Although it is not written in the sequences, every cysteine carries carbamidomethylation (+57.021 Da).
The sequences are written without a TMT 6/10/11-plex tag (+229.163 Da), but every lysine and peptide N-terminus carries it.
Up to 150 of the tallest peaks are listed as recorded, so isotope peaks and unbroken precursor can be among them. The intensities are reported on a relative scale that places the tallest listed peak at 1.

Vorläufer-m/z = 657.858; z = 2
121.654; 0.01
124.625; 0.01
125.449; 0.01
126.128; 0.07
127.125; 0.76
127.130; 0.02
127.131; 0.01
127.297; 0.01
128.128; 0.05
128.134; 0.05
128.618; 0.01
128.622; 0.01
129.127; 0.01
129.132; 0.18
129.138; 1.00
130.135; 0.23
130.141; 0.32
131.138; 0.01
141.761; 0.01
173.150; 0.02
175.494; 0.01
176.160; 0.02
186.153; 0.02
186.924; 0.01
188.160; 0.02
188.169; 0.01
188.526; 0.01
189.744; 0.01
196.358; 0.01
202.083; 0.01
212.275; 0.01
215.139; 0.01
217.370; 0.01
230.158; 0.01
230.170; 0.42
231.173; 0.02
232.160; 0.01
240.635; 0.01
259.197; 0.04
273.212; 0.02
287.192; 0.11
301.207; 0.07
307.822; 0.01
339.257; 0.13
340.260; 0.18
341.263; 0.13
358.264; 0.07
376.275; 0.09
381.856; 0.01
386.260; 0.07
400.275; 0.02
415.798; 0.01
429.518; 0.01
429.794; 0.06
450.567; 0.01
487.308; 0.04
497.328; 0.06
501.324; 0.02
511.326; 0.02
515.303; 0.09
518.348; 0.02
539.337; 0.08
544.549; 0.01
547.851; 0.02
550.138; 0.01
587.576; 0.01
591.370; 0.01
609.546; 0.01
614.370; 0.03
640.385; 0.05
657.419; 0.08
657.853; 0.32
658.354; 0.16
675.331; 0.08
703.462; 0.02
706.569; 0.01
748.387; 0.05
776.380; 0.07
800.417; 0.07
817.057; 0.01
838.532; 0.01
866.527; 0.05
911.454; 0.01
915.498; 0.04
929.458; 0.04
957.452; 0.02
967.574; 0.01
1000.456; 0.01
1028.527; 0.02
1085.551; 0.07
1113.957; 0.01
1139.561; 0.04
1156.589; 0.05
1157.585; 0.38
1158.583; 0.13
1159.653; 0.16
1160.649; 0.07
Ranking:
* GVECTYK (very strong, 99%)
Molecular formula: C52[13C]8H97N11[15N]2O17S
Calculated mass: 1313.7055 Da
Explained intensity: 59%
Protein match: Mucin-5AC (MUC5AC, P98088)
Protein's organism: Homo sapiens
Neutral mass: 1313.701 Da
Identified fragments:
reporter: 126.13
reporter: 127.13
reporter: 127.13
reporter: 127.13
reporter: 128.13
reporter: 128.13
reporter: 129.13
reporter: 129.13
reporter: 129.14
reporter: 130.14
reporter: 130.14
reporter: 131.14
cleaved tag: 230.17
cleaved tag iso1: 231.17
a1: 259.20
b1: 287.19
a2: 358.26
y1: 376.28
b2: 386.26
a3: 487.31
b3: 515.30
y2: 539.34
y3: 640.39
b4: 675.33
a5: 748.39
b5: 776.38
y4: 800.42
y5-18: 911.45
y5: 929.46
y6: 1028.53

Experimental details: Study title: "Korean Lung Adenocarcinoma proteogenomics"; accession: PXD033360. The sample was obtained from Homo sapiens. The sample: material: lung tissue; clinical group: never-smoker lung adenocarcinoma without EGFR or ALK alteration; extract: tryptic peptides, high-pH reversed-phase fraction, global proteome; fraction: 16. Peptides were generated by digestion with trypsin. Acquisition: HCD on Q Exactive.